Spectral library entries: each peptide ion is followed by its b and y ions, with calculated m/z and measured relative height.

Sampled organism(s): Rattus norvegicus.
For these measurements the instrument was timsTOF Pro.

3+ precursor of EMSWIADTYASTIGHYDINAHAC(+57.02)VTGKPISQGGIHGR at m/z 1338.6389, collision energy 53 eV
348.122; 72 <b3> / 534.202; 42 <b4> / 783.912; 100 <y15++> /
811.417; 58 <y8> / 1021.554; 75 <y10> / 1037.042; 59 <y20++> /
1094.556; 48 <y21++> / 1097.461; 74 <b9> / 1423.709; 45 <y27++> /
1459.228; 46 <y28++> / 1540.760; 76 <y29++>

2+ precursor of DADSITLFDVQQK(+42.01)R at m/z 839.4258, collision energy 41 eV
302.098; 26 <b3> / 345.224; 44 <y2> / 389.130; 62 <b4> /
473.283; 21 <y3> / 502.214; 60 <b5> / 601.342; 77 <y4> /
603.262; 56 <b6> / 700.410; 22 <y5> / 716.346; 43 <b7> /
815.437; 68 <y6> / 863.415; 30 <b8> / 962.505; 100 <y7> /
978.441; 22 <b9> / 1075.589; 47 <y8> / 1176.637; 49 <y9> /
1289.721; 16 <y10>

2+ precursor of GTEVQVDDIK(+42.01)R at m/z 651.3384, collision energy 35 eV
288.119; 42 <b3> / 345.224; 49 <y2> / 387.187; 69 <b4> /
458.309; 56 <y3> / 515.246; 48 <b5> / 573.336; 81 <y4> /
614.314; 44 <b6> / 688.362; 95 <y5> / 787.431; 100 <y6> /
915.489; 53 <y7> / 1014.558; 6 <y8> / 1143.600; 35 <y9>

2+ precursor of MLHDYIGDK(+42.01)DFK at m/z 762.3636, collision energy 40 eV
245.132; 26 <b2> / 294.181; 43 <y2> / 382.191; 65 <b3> /
409.208; 31 <y3> / 497.218; 51 <b4> / 579.314; 100 <y4> /
660.281; 58 <b5> / 694.341; 24 <y5> / 751.362; 61 <y6> /
773.365; 36 <b6> / 830.387; 11 <b7> / 864.446; 33 <y7> /
945.413; 16 <b8> / 1027.510; 42 <y8> / 1115.519; 19 <b9> /
1142.536; 48 <y9> / 1230.546; 25 <b10> / 1279.595; 19 <y10> /
1377.614; 23 <b11>

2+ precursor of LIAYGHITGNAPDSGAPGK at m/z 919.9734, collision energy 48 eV
301.187; 94 <y3> / 372.224; 27 <y4> / 429.246; 76 <y5> /
516.278; 100 <y6> / 631.305; 68 <y7> / 655.356; 73 <b6> /
728.357; 61 <y8> / 768.440; 80 <b7> / 799.394; 90 <y9> /
869.488; 35 <b8> / 913.437; 49 <y10> / 926.509; 52 <b9> /
970.459; 52 <y11> / 1071.506; 39 <y12> / 1111.589; 11 <b11> /
1184.591; 13 <y13> / 1467.723; 44 <b15>

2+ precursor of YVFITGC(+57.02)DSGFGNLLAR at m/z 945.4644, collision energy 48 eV
263.139; 86 <b2> / 359.240; 73 <y3> / 410.207; 100 <b3> /
523.292; 80 <b4> / 624.339; 66 <b5> / 643.389; 30 <y6> /
681.361; 18 <b6> / 790.457; 66 <y7> / 847.478; 34 <y8> /
934.510; 73 <y9> / 1043.450; 18 <b9> / 1049.537; 18 <y10> /
1100.472; 17 <b10> / 1209.568; 43 <y11> / 1266.590; 41 <y12> /
1367.637; 8 <y13> / 1480.721; 72 <y14> / 1627.790; 35 <y15>

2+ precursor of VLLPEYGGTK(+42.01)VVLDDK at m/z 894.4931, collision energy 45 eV
213.160; 50 <b2> / 262.140; 66 <y2> / 326.244; 96 <b3> /
377.167; 62 <y3> / 423.297; 38 <b4> / 490.251; 54 <y4> /
552.339; 48 <b5> / 589.319; 100 <y5> / 688.388; 42 <y6> /
715.403; 33 <b6> / 772.424; 40 <b7> / 858.493; 39 <y7> /
930.493; 35 <b9> / 959.541; 29 <y8> / 1016.562; 40 <y9> /
1073.584; 56 <y10> / 1236.647; 35 <y11> / 1365.690; 22 <y12> /
1462.742; 38 <y13>

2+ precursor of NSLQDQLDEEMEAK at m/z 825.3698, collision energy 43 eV
315.166; 66 <b3> / 347.193; 100 <y3> / 443.225; 54 <b4> /
478.233; 41 <y4> / 558.252; 53 <b5> / 607.276; 67 <y5> /
686.310; 53 <b6> / 736.318; 45 <y6> / 799.394; 47 <b7> /
851.345; 35 <y7> / 964.429; 55 <y8> / 1092.488; 21 <y9> /
1207.515; 91 <y10> / 1335.573; 10 <y11> / 1448.657; 17 <y12>

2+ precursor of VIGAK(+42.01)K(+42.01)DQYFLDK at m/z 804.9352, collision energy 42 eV
213.160; 21 <b2> / 262.140; 48 <y2> / 270.181; 23 <b3> /
341.218; 18 <b4> / 375.224; 71 <y3> / 511.324; 22 <b5> /
522.292; 79 <y4> / 681.429; 27 <b6> / 685.356; 59 <y5> /
796.456; 30 <b7> / 813.414; 25 <y6> / 924.515; 11 <b8> /
928.441; 95 <y7> / 1087.578; 18 <b9> / 1098.547; 100 <y8> /
1234.647; 9 <b10> / 1268.652; 25 <y9> / 1339.689; 12 <y10> /
1347.731; 3 <b11> / 1396.711; 43 <y11> / 1462.758; 3 <b12> /
1509.795; 3 <y12>

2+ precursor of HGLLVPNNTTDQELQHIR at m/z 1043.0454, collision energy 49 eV
421.256; 92 <b4> / 520.324; 100 <b5> / 617.377; 91 <b6> /
666.405; 45 <y5> / 923.506; 40 <y7> / 1139.580; 22 <y9> /
1162.585; 10 <b11> / 1532.770; 49 <b14> / 1565.767; 10 <y13>

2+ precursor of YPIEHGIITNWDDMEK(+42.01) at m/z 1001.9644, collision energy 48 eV
318.166; 100 <y2> / 374.207; 48 <b3> / 449.206; 68 <y3> /
503.250; 45 <b4> / 564.233; 6 <y4> / 679.260; 35 <y5> /
865.340; 43 <y6> / 923.499; 43 <b8> / 979.383; 26 <y7> /
1024.546; 14 <b9> / 1080.430; 30 <y8> / 1138.589; 19 <b10> /
1324.668; 32 <b11> / 1439.695; 14 <b12> / 1554.722; 15 <b13>

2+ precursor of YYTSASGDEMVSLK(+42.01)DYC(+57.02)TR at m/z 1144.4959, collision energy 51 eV
276.167; 36 <y2> / 327.134; 18 <b2> / 428.182; 89 <b3> /
436.197; 100 <y3> / 586.251; 51 <b5> / 599.261; 29 <y4> /
673.283; 30 <b6> / 714.288; 52 <y5> / 730.304; 38 <b7> /
845.331; 34 <b8> / 884.393; 30 <y6> / 974.374; 43 <b9> /
997.477; 47 <y7> / 1084.509; 77 <y8> / 1105.414; 33 <b10> /
1183.578; 60 <y9> / 1204.483; 22 <b11> / 1314.618; 47 <y10> /
1558.688; 8 <y12>

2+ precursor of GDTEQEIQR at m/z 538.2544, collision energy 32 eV
274.103; 51 <b3> / 303.178; 37 <y2> / 403.146; 63 <b4> /
416.262; 72 <y3> / 531.205; 21 <b5> / 545.304; 100 <y4> /
660.247; 29 <b6> / 673.363; 47 <y5> / 802.405; 53 <y6> /
903.453; 29 <y7>